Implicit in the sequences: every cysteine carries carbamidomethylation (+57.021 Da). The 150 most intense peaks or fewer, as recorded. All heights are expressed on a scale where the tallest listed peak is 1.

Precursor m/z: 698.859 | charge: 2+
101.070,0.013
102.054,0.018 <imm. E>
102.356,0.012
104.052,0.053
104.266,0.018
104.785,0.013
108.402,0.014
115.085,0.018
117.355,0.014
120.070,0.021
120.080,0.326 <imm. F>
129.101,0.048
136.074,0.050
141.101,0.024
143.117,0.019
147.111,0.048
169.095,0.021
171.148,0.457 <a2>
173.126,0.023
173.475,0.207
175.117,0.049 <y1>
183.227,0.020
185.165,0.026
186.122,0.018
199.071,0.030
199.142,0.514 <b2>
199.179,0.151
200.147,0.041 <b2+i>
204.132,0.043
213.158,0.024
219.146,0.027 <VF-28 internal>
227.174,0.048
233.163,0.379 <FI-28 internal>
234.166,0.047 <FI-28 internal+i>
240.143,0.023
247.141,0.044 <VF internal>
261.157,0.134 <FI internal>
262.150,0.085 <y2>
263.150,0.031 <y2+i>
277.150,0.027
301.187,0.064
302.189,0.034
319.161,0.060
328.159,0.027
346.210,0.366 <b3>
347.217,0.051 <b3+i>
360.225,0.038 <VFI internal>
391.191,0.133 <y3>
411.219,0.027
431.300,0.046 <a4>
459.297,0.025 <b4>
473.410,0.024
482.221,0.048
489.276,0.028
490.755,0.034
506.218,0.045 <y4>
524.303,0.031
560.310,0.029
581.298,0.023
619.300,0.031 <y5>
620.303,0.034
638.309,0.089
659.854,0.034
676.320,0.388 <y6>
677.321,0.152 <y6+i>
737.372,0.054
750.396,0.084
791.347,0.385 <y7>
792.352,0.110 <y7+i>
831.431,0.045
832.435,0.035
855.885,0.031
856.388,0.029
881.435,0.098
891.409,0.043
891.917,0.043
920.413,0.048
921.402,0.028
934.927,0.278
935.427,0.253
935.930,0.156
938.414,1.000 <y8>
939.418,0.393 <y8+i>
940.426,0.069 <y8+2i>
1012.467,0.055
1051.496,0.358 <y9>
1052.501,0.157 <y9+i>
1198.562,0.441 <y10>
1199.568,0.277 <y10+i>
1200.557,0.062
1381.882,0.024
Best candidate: VVFIFDGLDESR [0.99]
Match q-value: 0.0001 | Measured neutral mass: 1395.703 Da

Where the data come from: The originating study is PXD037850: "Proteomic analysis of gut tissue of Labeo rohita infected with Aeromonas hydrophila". Organism of origin: Labeo rohita. Proteins were cut into peptides with trypsin. Fragmentation: HCD; instrument: Orbitrap Fusion.